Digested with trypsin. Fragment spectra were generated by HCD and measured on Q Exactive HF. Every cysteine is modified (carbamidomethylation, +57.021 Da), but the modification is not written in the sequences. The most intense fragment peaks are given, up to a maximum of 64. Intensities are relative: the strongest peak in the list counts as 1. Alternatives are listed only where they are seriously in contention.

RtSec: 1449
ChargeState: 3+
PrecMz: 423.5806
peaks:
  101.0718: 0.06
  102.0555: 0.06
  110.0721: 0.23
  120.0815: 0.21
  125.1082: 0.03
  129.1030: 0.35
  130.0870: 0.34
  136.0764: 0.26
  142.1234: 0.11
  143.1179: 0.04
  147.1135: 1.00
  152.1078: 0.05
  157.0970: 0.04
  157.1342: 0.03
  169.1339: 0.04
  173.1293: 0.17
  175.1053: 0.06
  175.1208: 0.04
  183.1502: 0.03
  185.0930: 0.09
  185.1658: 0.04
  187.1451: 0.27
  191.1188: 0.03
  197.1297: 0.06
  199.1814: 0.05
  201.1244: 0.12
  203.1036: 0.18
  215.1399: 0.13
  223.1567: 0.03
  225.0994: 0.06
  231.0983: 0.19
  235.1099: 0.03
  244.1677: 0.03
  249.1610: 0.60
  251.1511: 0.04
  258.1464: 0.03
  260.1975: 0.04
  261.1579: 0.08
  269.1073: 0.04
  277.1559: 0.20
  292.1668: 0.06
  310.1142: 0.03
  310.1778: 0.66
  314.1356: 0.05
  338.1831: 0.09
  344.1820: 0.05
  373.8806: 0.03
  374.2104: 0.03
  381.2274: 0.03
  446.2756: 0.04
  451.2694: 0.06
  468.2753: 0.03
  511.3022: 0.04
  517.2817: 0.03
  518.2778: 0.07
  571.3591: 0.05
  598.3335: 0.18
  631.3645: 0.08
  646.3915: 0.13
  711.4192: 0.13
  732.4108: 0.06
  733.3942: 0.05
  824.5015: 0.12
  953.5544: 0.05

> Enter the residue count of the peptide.
Number of residues: 11.

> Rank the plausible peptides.
LTTELISHINK (confident)

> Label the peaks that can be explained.
- y1, 147.1135
- y2, 261.1579
- y4, 511.3022
- y5, 598.3335
- y6, 711.4192
- y7, 824.5015
- y8, 953.5544
- b2, 215.1399
- y1-H2O, 129.1030
- y1-NH3, 130.0870
- y8-H2O²⁺, 468.2753
- b2-H2O, 197.1297
- a2, 187.1451
- internal ISH, 338.1831
- internal TEL, 344.1820
- internal LISH, 451.2694
- imm(E), 102.0555
- imm(H), 110.0721